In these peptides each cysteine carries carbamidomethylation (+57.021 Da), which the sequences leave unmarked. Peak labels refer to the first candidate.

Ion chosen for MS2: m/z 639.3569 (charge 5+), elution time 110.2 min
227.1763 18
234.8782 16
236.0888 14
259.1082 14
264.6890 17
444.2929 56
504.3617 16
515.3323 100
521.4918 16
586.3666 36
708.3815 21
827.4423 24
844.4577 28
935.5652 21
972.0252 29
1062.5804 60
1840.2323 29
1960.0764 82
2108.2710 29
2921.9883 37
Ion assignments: y4 444.2929, y5 +A 515.3323, y6 +A 586.3666, y9 +GSN 844.4577, b18 1960.0764, b19^3 +Y 708.3815, y9-17 827.4423, b18-17^2 972.0252, internal-II 227.1763
Peptide: KLPADMVIIASHRPDITTYLLGSNAAAVVR (uncertain, 60%)

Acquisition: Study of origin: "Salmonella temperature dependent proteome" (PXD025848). Biological source: Salmonella enterica subsp. enterica serovar Typhimurium str. 14028S. The study examines how Salmonella Typhimurium adapts its proteome to growth outside the host, combining nutrient-rich (LB) or minimal (PCN) medium with growth temperatures from 8 °C to 37 °C. Whole-cell lysates of wild-type cultures at late-log phase were analysed by label-free quantification, with three biological replicates per condition. Each lower temperature was compared with 37 °C in the same medium. Conditions of this sample: strain: 14028s (NCTC 12023); genotype: wild type; material: whole cell lysate; treatment: growth temperature 20 °C; medium: LB medium. For digestion, trypsin was used. Instrument: Q Exactive.